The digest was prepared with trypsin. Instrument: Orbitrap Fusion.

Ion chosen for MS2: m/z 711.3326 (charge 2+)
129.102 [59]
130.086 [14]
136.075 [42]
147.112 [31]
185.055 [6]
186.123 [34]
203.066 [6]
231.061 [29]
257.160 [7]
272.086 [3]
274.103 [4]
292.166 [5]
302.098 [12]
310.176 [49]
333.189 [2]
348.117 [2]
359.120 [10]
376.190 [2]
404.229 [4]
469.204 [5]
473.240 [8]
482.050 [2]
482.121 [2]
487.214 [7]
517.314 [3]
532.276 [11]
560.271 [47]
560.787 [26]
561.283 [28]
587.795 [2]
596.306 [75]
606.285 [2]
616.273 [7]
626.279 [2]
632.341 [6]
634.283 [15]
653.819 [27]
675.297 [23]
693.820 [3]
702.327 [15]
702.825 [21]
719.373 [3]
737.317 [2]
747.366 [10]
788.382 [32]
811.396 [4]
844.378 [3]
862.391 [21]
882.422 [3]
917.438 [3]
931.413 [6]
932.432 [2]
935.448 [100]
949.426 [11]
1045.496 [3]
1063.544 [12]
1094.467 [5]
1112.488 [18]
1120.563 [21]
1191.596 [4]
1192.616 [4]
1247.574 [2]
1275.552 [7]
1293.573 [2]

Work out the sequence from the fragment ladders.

The precursor at m/z 711.3326, charge 2+, has a neutral mass of 1420.651 Da.

y series read C-terminus first; origin at water plus a proton (19.018):
y1 147.112: +128.094 = K
y2 310.176: +163.064 = Y
y3 473.240: +163.064 = Y
y4 560.271: +87.031 = S
y5 675.297: +115.026 = D
y6 788.382: +113.085 = L/I
y7 935.448: +147.066 = F
y8 1063.544: +128.096 = K
y9 1120.563: +57.019 = G
y10 1191.596: +71.033 = A
Remaining mass between the last y ion and MH+: 230.06 = possibly D + D

The b ladder begins at 1.007 (a proton) and is read from the N-terminus:
b2 231.061: +230.054 = possibly D + D
b3 302.098: +71.037 = A
b4 359.120: +57.022 = G
b5 487.214: +128.094 = K
b6 634.283: +147.069 = F
b7 747.366: +113.083 = L/I
b8 862.391: +115.025 = D
b9 949.426: +87.035 = S
b10 1112.488: +163.062 = Y
b11 1275.552: +163.064 = Y
Delta mass, final b ion to full peptide (MH+ minus water): 128.10 = K

These singly charged ions give only part of the sequence: {230.054}AGKFLDSYYK. Read L as L or I.

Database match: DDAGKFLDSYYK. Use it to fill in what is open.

Gap 230.054 -> DD (230.054)
The whole peptide comes to 1420.651 Da, against 1420.651 measured.

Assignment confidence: 0.99
Fragment matches: 129.10 is y1-H2O; 130.09 is y1-NH3; 136.08 is imm. Y; 147.11 is y1; 186.12 is int(GK); 203.07 is a2; 231.06 is b2; 257.16 is int(AGK); 274.10 is a3; 292.17 is y2-H2O; 302.10 is b3; 310.18 is y2; 333.19 is int(GKF); 359.12 is b4; 404.23 is int(AGKF); 469.20 is b5-H2O; 473.24 is y3; 487.21 is b5; 532.28 is y8++; 560.27 is y4; 560.79 is y9++; 561.28 is y9++ isotope; 587.80 is y10-NH3++; 596.31 is y10++; 606.29 is a6; 616.27 is b6-H2O; 634.28 is b6; 653.82 is y11++; 675.30 is y5; 702.33 is precursor-H2O++; 702.83 is precursor-NH3++; 719.37 is a7; 747.37 is b7; 788.38 is y6; 844.38 is b8-H2O; 862.39 is b8; 917.44 is y7-H2O; 931.41 is b9-H2O; 935.45 is y7; 949.43 is b9; 1063.54 is y8; 1094.47 is b10-H2O; 1112.49 is b10; 1120.56 is y9; 1191.60 is y10; 1275.55 is b11